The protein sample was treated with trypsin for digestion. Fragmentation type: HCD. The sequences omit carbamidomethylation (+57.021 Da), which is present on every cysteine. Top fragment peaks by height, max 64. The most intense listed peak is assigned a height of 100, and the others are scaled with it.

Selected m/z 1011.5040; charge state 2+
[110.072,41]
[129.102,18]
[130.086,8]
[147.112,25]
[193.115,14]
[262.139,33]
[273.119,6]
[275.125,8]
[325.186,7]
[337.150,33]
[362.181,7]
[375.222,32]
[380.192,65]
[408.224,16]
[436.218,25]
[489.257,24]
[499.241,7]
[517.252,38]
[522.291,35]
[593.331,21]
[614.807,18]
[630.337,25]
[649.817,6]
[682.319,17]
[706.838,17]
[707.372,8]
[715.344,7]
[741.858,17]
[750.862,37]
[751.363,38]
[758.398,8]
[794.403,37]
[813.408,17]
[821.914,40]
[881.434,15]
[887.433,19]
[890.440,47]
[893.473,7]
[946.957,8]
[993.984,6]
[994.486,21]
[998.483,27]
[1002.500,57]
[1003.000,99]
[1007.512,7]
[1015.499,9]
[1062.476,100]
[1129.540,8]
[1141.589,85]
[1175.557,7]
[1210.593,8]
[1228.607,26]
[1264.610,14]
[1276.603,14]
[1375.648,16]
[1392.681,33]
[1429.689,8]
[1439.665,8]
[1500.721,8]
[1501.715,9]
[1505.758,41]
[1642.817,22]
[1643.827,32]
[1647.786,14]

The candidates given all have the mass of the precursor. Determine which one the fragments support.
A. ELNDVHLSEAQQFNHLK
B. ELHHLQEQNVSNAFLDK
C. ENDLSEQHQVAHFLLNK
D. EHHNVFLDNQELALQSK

Choose B, ELHHLQEQNVSNAFLDK.

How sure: 0.99
Peak annotations:
y_1+ +K 147.112
y_2+ +D 262.139
y_3+ +L 375.222
y_4+ +F 522.291
y_5+ +A 593.331
y_6+ +N 707.372
y_7+ +S 794.403
y_8+ +V 893.473
y_9+ +N 1007.512
y_11+ +EQ 1264.610
y_12+ +Q 1392.681
y_13+ +L 1505.758
y_14+ +H 1642.817
y_14++ 821.914
y_15++ +H 890.440
b_3+ +ELH 380.192
b_4+ +H 517.252
b_5+ +L 630.337
b_6+ +Q 758.398
b_7+ +E 887.433
b_8+ +Q 1015.499
b_9+ +N 1129.540
b_10+ +V 1228.607
b_10++ 614.807
b_12+ +SN 1429.689
b_12++ 715.344
b_13+ +A 1500.721
b_13++ 750.862
b_14+ +F 1647.786
y_1-H2O+ 129.102
y_1-NH3+ 130.086
y_12-NH3+ 1375.648
y_14-NH3++ 813.408
y_15-H2O++ 881.434
b_3-H2O+ 362.181
b_4-H2O+ 499.241
b_10-H2O+ 1210.593
b_11-NH3++ 649.817
b_12-NH3++ 706.838
b_13-H2O++ 741.858
a_4+ 489.257
prec-H2O++ 1002.500
prec-NH3++ 1003.000
internal-SNA 273.119
internal-HH 275.125
Imm-H 110.072
b_13++ 13C 751.363
b_13+ 13C 1501.715
y_14+ 13C 1643.827